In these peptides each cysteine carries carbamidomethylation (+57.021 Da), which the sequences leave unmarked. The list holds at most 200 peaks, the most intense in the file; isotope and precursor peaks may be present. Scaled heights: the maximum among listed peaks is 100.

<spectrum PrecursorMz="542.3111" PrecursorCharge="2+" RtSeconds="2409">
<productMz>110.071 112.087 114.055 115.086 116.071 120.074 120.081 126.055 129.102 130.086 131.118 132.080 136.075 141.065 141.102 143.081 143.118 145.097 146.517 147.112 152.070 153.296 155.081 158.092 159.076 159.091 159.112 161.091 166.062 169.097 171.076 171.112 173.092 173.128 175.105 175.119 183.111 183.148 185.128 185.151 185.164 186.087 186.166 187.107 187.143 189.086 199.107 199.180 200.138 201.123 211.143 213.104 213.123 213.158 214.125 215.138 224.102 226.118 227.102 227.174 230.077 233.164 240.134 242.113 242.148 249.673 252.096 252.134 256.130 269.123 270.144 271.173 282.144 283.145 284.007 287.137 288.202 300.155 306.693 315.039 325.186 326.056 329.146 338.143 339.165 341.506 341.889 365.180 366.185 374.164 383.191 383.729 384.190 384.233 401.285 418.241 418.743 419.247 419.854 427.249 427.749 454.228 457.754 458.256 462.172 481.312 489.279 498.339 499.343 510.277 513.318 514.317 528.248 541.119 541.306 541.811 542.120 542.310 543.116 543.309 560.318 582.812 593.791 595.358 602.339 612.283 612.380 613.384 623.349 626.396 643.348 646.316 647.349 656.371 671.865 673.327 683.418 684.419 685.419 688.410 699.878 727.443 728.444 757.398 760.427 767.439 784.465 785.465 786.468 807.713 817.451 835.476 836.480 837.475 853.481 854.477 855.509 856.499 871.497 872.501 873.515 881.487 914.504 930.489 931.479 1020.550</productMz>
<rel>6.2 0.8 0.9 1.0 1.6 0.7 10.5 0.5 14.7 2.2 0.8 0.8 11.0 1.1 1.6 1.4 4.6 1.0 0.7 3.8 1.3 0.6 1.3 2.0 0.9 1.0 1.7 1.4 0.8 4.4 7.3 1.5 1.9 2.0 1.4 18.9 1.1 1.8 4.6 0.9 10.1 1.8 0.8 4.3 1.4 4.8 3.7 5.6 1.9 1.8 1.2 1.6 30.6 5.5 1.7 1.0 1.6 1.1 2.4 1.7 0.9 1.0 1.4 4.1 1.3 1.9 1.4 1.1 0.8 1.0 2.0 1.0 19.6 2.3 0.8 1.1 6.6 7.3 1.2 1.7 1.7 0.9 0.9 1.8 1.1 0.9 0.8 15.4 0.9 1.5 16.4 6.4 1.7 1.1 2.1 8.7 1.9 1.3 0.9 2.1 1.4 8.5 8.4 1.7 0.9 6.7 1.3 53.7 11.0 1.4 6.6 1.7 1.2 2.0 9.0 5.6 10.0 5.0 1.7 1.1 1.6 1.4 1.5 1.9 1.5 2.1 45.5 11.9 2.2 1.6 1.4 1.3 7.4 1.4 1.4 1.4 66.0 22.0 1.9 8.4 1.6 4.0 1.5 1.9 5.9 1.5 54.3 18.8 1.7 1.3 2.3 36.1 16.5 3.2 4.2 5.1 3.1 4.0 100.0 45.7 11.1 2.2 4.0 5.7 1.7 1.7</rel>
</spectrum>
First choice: [+42.0106]-AVSTANPLLR [99%]
Molecular formula: C47H82N14O15; Calculated mass: 1082.6084 Da; Matched intensity: 64%; Bond coverage: 9 of 9; Protein match: Partitioning defective 6 homolog beta (PARD6B, Q9BYG5); Protein positions: 81-90; Taxon: Homo sapiens; Order taken from the database: none
Annotation: 112.087 is imm R-17, 114.055 is b1, 145.097 is internal TA-28, 155.081 is internal TA-18, 158.092 is y1-17, 159.112 is internal VS-28, 161.091 is internal ST-28, 169.097 is internal VS-18, 171.076 is internal ST-18, 173.092 is internal TA, 175.119 is y1, 183.148 is internal PL-28, 185.128 is a2, 186.087 is internal AN, 187.107 is internal VS, 189.086 is internal ST, 199.180 is internal LL-28, 211.143 is internal PL, 213.123 is b2, 214.125 is b2 M+1, 227.174 is internal LL, 269.123 is internal TAN-18, 271.173 is y2-17, 282.144 is b3-18, 283.145 is b3-18 M+1, 287.137 is internal TAN, 288.202 is y2, 300.155 is b3, 306.693 is y5^2+, 325.186 is internal NPL, 374.164 is internal STAN, 383.191 is b4-18, 383.729 is y7-18^2+, 384.233 is y7-18^2+ M+1, 401.285 is y3, 427.249 is y8-18^2+, 427.749 is y8-18^2+ M+1, 454.228 is b5-18, 481.312 is y4-17, 498.339 is y4, 499.343 is y4 M+1, 542.310 is precursor^2+, 595.358 is y5-17, 612.380 is y5, 613.384 is y5 M+1, 683.418 is y6, 684.419 is y6 M+1, 685.419 is y6 M+2, 767.439 is y7-17, 784.465 is y7, 785.465 is y7 M+1, 786.468 is y7 M+2, 853.481 is y8-18, 854.477 is y8-17, 871.497 is y8, 872.501 is y8 M+1

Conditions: Material from Homo sapiens was analysed. Cleaved with trypsin. Peptide fragmentation: HCD.